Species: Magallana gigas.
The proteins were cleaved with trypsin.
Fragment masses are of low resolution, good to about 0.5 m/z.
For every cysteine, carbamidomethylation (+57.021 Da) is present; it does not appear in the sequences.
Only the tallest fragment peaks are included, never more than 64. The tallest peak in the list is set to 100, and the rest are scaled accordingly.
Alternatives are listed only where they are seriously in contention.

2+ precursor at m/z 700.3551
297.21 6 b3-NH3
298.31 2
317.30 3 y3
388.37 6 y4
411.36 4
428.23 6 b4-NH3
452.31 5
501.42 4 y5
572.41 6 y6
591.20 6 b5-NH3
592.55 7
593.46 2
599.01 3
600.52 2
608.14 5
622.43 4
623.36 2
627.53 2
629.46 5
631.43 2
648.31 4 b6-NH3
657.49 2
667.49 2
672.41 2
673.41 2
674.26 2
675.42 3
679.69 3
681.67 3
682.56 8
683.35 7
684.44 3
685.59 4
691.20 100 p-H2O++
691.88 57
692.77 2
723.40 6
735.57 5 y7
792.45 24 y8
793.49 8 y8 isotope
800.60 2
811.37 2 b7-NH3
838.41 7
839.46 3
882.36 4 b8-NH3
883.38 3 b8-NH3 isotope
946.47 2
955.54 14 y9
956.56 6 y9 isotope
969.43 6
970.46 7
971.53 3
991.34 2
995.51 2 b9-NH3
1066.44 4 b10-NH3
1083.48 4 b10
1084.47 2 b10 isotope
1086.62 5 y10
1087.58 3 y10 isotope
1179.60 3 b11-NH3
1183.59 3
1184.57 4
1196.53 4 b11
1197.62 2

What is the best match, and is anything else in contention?
  QGQMYGYALAIGK [99%]

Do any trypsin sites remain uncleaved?
There are none.